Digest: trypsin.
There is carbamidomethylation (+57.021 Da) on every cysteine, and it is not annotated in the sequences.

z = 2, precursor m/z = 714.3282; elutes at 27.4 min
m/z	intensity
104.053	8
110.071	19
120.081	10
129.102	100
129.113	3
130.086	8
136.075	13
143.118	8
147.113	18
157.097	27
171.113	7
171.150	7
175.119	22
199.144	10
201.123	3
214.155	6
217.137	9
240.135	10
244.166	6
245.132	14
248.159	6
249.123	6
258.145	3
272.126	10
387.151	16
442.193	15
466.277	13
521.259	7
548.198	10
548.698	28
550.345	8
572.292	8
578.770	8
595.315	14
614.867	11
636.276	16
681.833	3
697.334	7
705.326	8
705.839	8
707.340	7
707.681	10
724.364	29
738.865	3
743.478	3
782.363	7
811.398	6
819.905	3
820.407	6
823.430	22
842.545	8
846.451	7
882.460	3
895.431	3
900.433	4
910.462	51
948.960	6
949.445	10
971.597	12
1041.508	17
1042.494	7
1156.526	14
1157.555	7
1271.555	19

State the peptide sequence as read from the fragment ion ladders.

Precursor record: m/z 714.3282 | charge 2+ | neutral mass 1426.642 Da.

Reading the y ions from the C-terminus, with water plus a proton (19.018) as the start:
y1 147.113: +128.095 = K
y3 466.277: +319.164 = maybe R + Y; order not shown
y4 595.315: +129.038 = E
y5 724.364: +129.049 = E
y6 823.430: +99.066 = V
y7 910.462: +87.032 = S
y8 1041.508: +131.046 = M
y9 1156.526: +115.018 = D
y10 1271.555: +115.029 = D
MH+ - last y ion: 156.09 = maybe R, or G + V; order not shown

Beginning at a proton (1.007), read the b ions from the N-terminus:
b? 157.097: +156.090 = maybe R, or G + V; order not shown
b? 272.126: +115.029 = D
b? 387.151: +115.025 = D

These steps get as far as <gap 156.090>DDMSVEE<gap 319.164>K, leaving the gaps open.

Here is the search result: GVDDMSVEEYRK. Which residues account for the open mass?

GV weighs 156.090, for the gap of 156.090.
YR weighs 319.164, for the gap of 319.164.
The peptide's calculated mass is 1426.640 Da.

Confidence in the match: confident
Labelled peaks: a2 = 129.10; y7 = 910.46; y5 = 724.36; b2 = 157.10; y6 = 823.43; y10 = 1271.56; y1 = 147.11; y8 = 1041.51; y10 2+ = 636.28; b4 = 387.15; y9 = 1156.53; y4 = 595.32; immonium Y = 136.08; y3 = 466.28; b3 = 272.13; p-H2O 2+ = 705.33; immonium M = 104.05; y9 2+ = 578.77; y1-NH3 = 130.09; y8 2+ = 521.26; y5-NH3 = 707.34; immonium R = 129.11